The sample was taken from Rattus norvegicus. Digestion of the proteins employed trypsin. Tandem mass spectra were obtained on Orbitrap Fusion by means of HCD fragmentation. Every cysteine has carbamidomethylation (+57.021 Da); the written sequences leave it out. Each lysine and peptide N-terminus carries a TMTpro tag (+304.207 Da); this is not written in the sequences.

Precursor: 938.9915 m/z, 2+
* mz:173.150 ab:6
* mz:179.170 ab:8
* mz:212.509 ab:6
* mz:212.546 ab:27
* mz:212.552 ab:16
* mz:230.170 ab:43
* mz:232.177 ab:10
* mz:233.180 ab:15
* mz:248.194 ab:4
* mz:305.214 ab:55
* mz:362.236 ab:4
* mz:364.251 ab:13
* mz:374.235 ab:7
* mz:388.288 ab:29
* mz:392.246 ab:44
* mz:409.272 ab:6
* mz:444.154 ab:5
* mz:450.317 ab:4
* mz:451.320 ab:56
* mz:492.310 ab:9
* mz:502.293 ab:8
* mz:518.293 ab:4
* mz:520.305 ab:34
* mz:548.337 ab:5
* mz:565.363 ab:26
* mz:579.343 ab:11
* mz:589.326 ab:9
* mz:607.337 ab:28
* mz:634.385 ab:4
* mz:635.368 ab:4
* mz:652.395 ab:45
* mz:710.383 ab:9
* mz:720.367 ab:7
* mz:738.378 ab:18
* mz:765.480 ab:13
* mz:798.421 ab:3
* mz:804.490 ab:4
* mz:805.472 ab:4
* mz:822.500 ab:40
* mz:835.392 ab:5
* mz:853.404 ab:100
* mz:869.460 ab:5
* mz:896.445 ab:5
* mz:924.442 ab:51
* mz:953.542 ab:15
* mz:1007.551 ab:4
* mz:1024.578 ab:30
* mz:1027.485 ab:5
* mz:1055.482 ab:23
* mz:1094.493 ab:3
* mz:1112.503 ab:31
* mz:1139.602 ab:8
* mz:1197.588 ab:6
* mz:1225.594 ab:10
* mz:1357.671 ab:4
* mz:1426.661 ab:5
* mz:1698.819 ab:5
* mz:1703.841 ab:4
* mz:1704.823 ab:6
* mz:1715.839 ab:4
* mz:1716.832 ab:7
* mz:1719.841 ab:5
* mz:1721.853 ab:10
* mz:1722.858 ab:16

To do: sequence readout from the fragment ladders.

A precursor at m/z 938.9915 with charge 2+ means a neutral mass of 1875.968 Da.

y series, read from the C-terminus, starting from water plus a proton (19.018):
y1 451.320: +432.302 = K(+304.21)
y2 565.363: +114.043 = N
y3 652.395: +87.032 = S
y4 765.480: +113.085 = L/I
y5 822.500: +57.020 = G
y6 953.542: +131.042 = M
y7 1024.578: +71.036 = A
y8 1139.602: +115.024 = D
y10 1357.671: +218.069 = a gap (could be A + M(+15.99), or M + S, in either order)
From the last y ion up to MH+: 519.30 = a gap (could be N + T, or Q + S, after taking off the terminal +304.21, in either order)

b ions read from the N-terminal end; the starting point is a proton (1.007):
b1 392.246: +391.239 = S with the terminal +304.21
b2 520.305: +128.059 = Q
b3 607.337: +87.032 = S
b4 738.378: +131.041 = M
b5 853.404: +115.026 = D
b6 924.442: +71.038 = A
b7 1055.482: +131.040 = M
b8 1112.503: +57.021 = G
b9 1225.594: +113.091 = L/I
b11 1426.661: +201.067 = a gap (could be N + S, in either order)
Final b -> MH+ less water: 432.30 = K(+304.21)

With a calculated mass of 1875.968 Da, SQSMDAMGLSNK is the matched peptide. The masses do not tell L from I, so that choice is not read from the ladders.

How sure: firm
Ion assignments: 305.214 intact tag, 364.251 a1, 392.246 b1, 451.320 y1, 492.310 a2, 502.293 b2-H2O, 520.305 b2, 548.337 y2-NH3, 565.363 y2, 579.343 a3, 589.326 b3-H2O, 607.337 b3, 634.385 y3-H2O, 635.368 y3-NH3, 652.395 y3, 710.383 a4, 720.367 b4-H2O, 738.378 b4, 765.480 y4, 804.490 y5-H2O, 805.472 y5-NH3, 822.500 y5, 835.392 b5-H2O, 853.404 b5, 896.445 a6, 924.442 b6, 953.542 y6, 1007.551 y7-NH3, 1024.578 y7, 1027.485 a7, 1055.482 b7, 1094.493 b8-H2O, 1112.503 b8, 1139.602 y8, 1197.588 a9, 1225.594 b9, 1357.671 y10, 1426.661 b11